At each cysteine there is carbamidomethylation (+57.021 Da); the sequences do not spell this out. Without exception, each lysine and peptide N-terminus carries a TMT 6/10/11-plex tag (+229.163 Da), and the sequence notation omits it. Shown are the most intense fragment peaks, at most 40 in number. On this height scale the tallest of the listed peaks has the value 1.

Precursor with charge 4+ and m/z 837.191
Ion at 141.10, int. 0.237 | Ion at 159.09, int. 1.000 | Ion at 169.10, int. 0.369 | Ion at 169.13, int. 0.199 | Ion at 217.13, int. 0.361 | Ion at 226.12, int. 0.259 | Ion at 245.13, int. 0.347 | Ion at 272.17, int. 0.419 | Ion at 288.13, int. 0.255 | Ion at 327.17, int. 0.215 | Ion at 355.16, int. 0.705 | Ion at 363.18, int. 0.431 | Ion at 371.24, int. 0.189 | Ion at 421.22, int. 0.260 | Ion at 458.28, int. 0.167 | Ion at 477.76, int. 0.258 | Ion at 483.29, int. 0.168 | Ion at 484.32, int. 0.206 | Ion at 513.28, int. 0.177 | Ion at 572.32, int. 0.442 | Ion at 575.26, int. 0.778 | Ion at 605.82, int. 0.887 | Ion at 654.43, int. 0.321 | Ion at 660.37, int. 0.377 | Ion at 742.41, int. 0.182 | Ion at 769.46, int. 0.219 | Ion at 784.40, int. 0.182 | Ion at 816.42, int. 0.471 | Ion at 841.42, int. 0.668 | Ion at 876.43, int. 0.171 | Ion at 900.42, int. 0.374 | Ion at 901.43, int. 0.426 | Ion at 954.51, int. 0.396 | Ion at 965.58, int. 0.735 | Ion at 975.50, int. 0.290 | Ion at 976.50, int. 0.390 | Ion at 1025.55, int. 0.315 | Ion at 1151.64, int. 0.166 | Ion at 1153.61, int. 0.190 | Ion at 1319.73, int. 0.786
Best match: IDNPDGLAQGMEAVTWVPAGEPVDAVLVPR 99%
Modifications: only the fixed ones; Calculated mass: 3344.7278 Da; Bonds covered: 15 of 29; Source protein: Efflux RND transporter periplasmic adaptor subunit (DQK91_01460, A0A6P1ZQ27); Species: Oceanidesulfovibrio marinus
Fragment annotation:
Ion at 141.10, int. 0.237 <PA-CO internal> | Ion at 159.09, int. 1.000 <immonium W> | Ion at 169.10, int. 0.369 <PA internal> | Ion at 169.13, int. 0.199 <?> | Ion at 217.13, int. 0.361 <?> | Ion at 226.12, int. 0.259 <PAG internal> | Ion at 245.13, int. 0.347 <?> | Ion at 272.17, int. 0.419 <y2> | Ion at 288.13, int. 0.255 <TW internal> | Ion at 327.17, int. 0.215 <?> | Ion at 355.16, int. 0.705 <PAGE internal> | Ion at 363.18, int. 0.431 <?> | Ion at 371.24, int. 0.189 <y3> | Ion at 421.22, int. 0.260 <?> | Ion at 458.28, int. 0.167 <b2> | Ion at 477.76, int. 0.258 <?> | Ion at 483.29, int. 0.168 <y9++> | Ion at 484.32, int. 0.206 <y4> | Ion at 513.28, int. 0.177 <?> | Ion at 572.32, int. 0.442 <b3> | Ion at 575.26, int. 0.778 <?> | Ion at 605.82, int. 0.887 <?> | Ion at 654.43, int. 0.321 <y6> | Ion at 660.37, int. 0.377 <y13++> | Ion at 742.41, int. 0.182 <?> | Ion at 769.46, int. 0.219 <y7> | Ion at 784.40, int. 0.182 <b5> | Ion at 816.42, int. 0.471 <?> | Ion at 841.42, int. 0.668 <b6> | Ion at 876.43, int. 0.171 <?> | Ion at 900.42, int. 0.374 <?> | Ion at 901.43, int. 0.426 <?> | Ion at 954.51, int. 0.396 <b7> | Ion at 965.58, int. 0.735 <y9> | Ion at 975.50, int. 0.290 <?> | Ion at 976.50, int. 0.390 <?> | Ion at 1025.55, int. 0.315 <b8> | Ion at 1151.64, int. 0.166 <y11> | Ion at 1153.61, int. 0.190 <b9> | Ion at 1319.73, int. 0.786 <y13>

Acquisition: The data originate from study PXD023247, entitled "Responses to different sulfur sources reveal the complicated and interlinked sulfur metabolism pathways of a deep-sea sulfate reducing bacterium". The sample is from Oceanidesulfovibrio marinus. Recorded for this sample: run type: fraction series; strain: CS1; material: cells. The proteins were cleaved with trypsin. Tandem mass spectra were obtained on Q Exactive Plus by means of HCD fragmentation.